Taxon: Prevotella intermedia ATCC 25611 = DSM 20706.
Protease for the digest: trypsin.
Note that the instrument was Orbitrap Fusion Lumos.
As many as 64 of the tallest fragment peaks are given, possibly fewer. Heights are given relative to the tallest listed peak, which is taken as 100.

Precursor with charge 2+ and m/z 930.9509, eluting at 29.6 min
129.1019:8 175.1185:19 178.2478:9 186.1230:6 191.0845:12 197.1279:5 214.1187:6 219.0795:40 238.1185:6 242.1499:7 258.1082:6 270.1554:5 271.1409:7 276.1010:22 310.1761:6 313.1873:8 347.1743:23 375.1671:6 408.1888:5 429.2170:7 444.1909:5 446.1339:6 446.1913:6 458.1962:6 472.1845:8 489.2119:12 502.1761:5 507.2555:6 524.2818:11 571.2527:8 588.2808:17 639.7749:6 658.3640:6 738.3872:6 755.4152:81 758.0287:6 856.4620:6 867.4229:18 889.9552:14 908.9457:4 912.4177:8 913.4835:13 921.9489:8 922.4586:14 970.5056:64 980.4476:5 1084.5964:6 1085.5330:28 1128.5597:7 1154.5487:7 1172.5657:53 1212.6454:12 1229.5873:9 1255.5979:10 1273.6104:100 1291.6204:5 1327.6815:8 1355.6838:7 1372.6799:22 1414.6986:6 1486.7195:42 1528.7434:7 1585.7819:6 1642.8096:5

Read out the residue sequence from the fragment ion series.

Precursor record: m/z 930.9509 | charge 2+ | neutral mass 1859.887 Da.

Start at 19.018 (water plus a proton) and follow the y series from the C-terminus:
y1 175.1185: +156.1007 = R
y? 658.3640: +483.2455 = a gap, not read here
y? 755.4152: +97.0512 = P
y? 856.4620: +101.0468 = T
y? 913.4835: +57.0215 = G
y? 970.5056: +57.0221 = G
y? 1085.5330: +115.0274 = D
y? 1172.5657: +87.0327 = S
y? 1273.6104: +101.0447 = T
y? 1372.6799: +99.0695 = V
y? 1486.7195: +114.0396 = N
y? 1585.7819: +99.0624 = V
y? 1642.8096: +57.0277 = G
Step from the final y ion to the whole peptide (MH+): 218.08 = possibly A + M(+15.99), or M + S

The b ladder begins at 1.007 (a proton) and is read from the N-terminus:
b2 219.0795: +218.0722 = possibly A + M(+15.99), or M + S
b3 276.1010: +57.0215 = G
b4 375.1671: +99.0661 = V
b5 489.2119: +114.0448 = N
b6 588.2808: +99.0689 = V

So far the sequence reads [218.0722 Da]GVNVTSDGGTP[483.2455 Da]R, with masses in place of the unread parts.

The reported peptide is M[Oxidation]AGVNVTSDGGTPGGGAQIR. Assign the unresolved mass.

218.0722: M[Oxidation]A, 218.073 by calculation
483.2455: GGGAQI, 483.244 by calculation
Peptide mass: 1859.880 Da (calculated).

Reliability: 0.90
Fragment ions: 175.1185 is y1; 186.1230 is internal VN-CO; 191.0845 is a2; 214.1187 is internal VN; 219.0795 is b2; 242.1499 is internal QI; 271.1409 is internal GVN; 276.1010 is b3; 313.1873 is internal VNV; 347.1743 is a4; 375.1671 is b4; 472.1845 is b5-NH3; 489.2119 is b5; 524.2818 is b6-CH4SO; 571.2527 is b6-NH3; 588.2808 is b6; 658.3640 is y7; 738.3872 is y8-NH3; 755.4152 is y8; 856.4620 is y9; 913.4835 is y10; 921.9489 is p-H2O^2; 922.4586 is p-H2O^2 13C; 970.5056 is y11; 1085.5330 is y12; 1154.5487 is y13-H2O; 1172.5657 is y13; 1255.5979 is y14-H2O; 1273.6104 is y14; 1372.6799 is y15; 1486.7195 is y16; 1585.7819 is y17; 1642.8096 is y18